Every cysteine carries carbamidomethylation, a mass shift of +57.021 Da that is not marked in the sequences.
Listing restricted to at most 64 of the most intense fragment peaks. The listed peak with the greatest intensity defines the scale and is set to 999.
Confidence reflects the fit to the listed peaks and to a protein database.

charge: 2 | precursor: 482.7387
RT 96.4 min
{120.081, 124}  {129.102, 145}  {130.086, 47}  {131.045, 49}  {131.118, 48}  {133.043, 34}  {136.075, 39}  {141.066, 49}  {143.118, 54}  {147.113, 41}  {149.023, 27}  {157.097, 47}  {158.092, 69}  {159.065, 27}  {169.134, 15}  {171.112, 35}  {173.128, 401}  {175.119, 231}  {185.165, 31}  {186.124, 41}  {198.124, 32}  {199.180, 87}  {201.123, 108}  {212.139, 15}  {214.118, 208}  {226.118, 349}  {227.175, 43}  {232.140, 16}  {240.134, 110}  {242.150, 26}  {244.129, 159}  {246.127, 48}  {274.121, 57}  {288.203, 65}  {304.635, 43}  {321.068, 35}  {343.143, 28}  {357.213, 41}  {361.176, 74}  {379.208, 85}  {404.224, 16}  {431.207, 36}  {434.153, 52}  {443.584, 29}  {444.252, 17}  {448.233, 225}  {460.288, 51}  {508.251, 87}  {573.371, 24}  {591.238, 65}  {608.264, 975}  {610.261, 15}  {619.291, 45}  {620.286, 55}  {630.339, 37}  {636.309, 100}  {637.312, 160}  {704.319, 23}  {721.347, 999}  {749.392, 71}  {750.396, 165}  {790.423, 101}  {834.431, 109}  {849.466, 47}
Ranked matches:
* [Carbamyl]-SILCCLR | 0.85
Elemental formula: C38H69N13O12S2
Theoretical neutral mass: 963.4630 Da
Backbone bonds with an ion: 6 of 6
Taxon: Homo sapiens
Observed mass: 963.463 Da
Ion assignments: 131.05 b1, 133.04 C(cam) immonium, 158.09 y1-17, 175.12 y1, 199.18 int IL-28, 226.12 b2-18, 227.18 int IL, 244.13 b2, 246.13 int LC-28, 274.12 int LC, 288.20 y2, 304.64 y4^2+, 321.07 int CC, 357.21 b3, 361.18 y5^2+, 431.21 y3-17, 434.15 int LCC, 448.23 y3, 591.24 y4-17, 608.26 y4, 704.32 y5-17, 721.35 y5, 834.43 y6

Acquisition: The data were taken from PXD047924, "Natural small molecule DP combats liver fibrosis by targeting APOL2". Species sampled: Homo sapiens. The study sought the direct protein target of the anti-fibrotic natural diterpenoid DP in the human hepatic stellate cell line LX-2. A photoaffinity probe (DP-PT) was used for labeling in live cells (in situ) or in cell lysates (in vitro), with probe versus no-probe control and probe versus probe plus excess DP competition. Sample details: strain: LX-2; material: hepatic stellate cells (live-cell labeling); comparison: 20 µM DP-PT probe versus 20 µM DP-PT probe plus 100 µM DP. Peptides were generated by digestion with trypsin. Fragmentation by HCD; spectra measured on Q Exactive.